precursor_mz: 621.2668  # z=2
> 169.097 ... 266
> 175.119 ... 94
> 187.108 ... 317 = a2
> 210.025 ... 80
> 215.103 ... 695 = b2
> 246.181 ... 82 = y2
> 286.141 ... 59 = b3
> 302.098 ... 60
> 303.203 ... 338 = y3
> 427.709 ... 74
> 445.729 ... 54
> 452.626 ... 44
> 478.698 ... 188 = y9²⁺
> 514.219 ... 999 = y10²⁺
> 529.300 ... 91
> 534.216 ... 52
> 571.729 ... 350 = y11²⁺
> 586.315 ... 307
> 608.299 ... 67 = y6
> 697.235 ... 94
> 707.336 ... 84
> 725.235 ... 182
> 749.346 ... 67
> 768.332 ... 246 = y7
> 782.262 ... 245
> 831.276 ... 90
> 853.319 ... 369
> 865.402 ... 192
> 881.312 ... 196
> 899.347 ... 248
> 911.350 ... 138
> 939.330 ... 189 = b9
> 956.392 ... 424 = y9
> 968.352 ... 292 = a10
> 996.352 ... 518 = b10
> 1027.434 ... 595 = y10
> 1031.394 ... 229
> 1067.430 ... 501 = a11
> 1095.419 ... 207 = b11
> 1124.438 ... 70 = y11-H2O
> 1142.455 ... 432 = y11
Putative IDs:
  VDAGMC[+57.0215]GPEGVK plus a sodium ion in place of a proton (+21.982 Da), site not determined [0.90]
Organism: Salmo salar | Observed mass: 1240.519 Da

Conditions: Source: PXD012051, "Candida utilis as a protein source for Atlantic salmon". The sample was sourced from Salmo salar. Experimental condition: material: blood plasma. Protein cleavage by trypsin. Measurements were performed with Q Exactive as the instrument.